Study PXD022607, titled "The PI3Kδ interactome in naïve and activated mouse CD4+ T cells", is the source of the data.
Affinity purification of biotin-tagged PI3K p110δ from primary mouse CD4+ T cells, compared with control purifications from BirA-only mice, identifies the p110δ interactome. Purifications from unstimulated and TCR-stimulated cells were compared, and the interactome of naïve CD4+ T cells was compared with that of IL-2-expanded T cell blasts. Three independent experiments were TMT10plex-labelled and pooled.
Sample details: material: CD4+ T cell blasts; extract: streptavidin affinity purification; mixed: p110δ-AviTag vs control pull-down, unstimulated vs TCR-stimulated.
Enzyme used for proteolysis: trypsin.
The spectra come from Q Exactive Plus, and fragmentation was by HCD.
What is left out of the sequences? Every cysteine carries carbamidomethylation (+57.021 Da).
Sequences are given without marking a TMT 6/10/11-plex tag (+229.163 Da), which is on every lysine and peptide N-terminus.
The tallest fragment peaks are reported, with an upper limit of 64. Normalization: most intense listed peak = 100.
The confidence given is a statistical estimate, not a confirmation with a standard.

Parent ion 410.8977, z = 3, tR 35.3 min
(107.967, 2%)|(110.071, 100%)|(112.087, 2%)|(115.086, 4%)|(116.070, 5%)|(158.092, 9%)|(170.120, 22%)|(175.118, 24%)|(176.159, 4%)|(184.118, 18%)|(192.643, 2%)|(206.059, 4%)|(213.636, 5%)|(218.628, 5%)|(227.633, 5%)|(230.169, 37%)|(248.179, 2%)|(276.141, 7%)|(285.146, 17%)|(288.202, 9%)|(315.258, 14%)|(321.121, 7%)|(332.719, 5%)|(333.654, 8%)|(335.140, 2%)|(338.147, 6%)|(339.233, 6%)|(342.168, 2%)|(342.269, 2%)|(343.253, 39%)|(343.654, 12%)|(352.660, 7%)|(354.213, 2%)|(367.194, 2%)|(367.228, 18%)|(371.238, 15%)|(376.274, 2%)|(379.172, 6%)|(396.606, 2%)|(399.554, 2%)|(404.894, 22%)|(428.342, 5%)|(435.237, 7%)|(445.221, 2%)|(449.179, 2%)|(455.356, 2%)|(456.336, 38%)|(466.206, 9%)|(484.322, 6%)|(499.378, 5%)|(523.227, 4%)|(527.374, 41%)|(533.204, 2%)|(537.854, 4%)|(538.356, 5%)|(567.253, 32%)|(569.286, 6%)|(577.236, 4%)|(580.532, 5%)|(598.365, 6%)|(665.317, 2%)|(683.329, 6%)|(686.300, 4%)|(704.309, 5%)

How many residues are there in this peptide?
Residues: 8.

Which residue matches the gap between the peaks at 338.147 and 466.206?
The residue mass of glutamine (Q) is 128.059, which matches the gap of 128.059.

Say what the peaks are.
110.071	immonium H
112.087	immonium R-NH3
158.092	y1-NH3
175.118	y1
230.169	intact tag
315.258	a1
321.121	y2-NH3
332.719	b4^2
338.147	y2
343.253	b1
343.654	y5-H2O^2
352.660	y5^2
379.172	y6-H2O^2
404.894	precursor-H2O^3
428.342	a2
449.179	y3-NH3
456.336	b2
466.206	y3
499.378	a3
527.374	b3
567.253	y4
686.300	y5-H2O
704.309	y5

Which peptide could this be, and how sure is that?
IIAHTQM[Dioxidation]R 90%

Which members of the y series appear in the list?
y1, y2, y3, y4 and y5.

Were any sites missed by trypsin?
Zero missed sites.

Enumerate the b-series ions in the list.
b1, b2, b3 and b4.